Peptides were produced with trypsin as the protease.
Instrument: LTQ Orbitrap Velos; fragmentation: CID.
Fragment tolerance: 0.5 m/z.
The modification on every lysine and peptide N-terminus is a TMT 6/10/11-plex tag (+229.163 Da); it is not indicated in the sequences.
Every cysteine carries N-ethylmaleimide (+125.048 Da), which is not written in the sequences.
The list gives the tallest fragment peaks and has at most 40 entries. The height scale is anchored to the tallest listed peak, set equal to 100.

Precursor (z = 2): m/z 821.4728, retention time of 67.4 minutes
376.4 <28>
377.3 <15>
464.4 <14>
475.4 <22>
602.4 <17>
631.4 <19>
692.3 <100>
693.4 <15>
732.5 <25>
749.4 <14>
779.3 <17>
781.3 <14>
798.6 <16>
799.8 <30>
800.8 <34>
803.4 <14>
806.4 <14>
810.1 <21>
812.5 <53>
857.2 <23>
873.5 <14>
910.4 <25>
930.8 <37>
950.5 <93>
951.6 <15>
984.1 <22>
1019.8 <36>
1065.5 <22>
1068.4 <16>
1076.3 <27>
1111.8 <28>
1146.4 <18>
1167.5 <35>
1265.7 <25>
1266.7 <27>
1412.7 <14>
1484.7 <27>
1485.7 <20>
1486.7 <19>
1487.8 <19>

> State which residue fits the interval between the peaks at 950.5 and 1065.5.
Delta = 115.0; match: aspartate (D) (residue mass 115.0).

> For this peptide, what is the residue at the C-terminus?
Residue: lysine (K).

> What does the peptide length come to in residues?
A total of 11 residues.

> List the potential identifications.
FSIDSMTGVVK - firm, 99%

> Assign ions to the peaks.
376.4,y1
377.3,b1
464.4,b2
475.4,y2
631.4,y4
692.3,b4
693.4,b4 iso1
732.5,y5
779.3,b5
812.5,precursor-H2O^2
910.4,b6
950.5,y7
951.6,y7 iso1
1065.5,y8
1068.4,b8
1167.5,b9
1265.7,y10
1266.7,b10